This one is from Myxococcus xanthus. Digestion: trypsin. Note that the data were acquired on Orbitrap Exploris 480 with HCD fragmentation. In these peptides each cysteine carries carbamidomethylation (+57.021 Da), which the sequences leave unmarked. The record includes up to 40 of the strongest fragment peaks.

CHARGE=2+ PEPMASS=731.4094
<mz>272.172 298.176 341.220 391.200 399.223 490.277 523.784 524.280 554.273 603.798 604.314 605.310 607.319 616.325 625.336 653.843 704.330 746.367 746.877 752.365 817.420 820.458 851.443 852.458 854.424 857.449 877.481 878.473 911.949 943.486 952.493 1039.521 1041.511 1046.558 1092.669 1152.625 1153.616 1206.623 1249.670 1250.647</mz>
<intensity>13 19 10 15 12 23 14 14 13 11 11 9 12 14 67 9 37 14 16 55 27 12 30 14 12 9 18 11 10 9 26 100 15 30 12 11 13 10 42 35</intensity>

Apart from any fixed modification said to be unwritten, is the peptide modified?
None to report.

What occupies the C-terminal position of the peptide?
That is arginine (R).

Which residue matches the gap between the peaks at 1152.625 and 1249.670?
The residue mass of proline (P) is 97.053, which matches the gap of 97.045.

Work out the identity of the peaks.
- 272.172: y2+
- 490.277: y4+
- 605.310: y5+
- 752.365: y6+
- 851.443: y7+
- 952.493: y8+
- 1039.521: y9+
- 1152.625: y10+
- 1249.670: y11+
- 625.336: y11++
- 616.325: y11-H2O++
- 298.176: internal-PLS
- 399.223: internal-PLST

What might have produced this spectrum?
LVPLSTVFDAFPR
Estimated confidence: 99%

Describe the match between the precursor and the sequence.
Calculated m/z 731.4087 implies an error of +1.0 ppm.

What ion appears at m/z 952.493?
Ion y8+ is the peak at m/z 952.493: the last 8 residues (TVFDAFPR), charge 1+.

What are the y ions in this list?
y2, y4, y5, y6, y7, y8, y9, y10 and y11.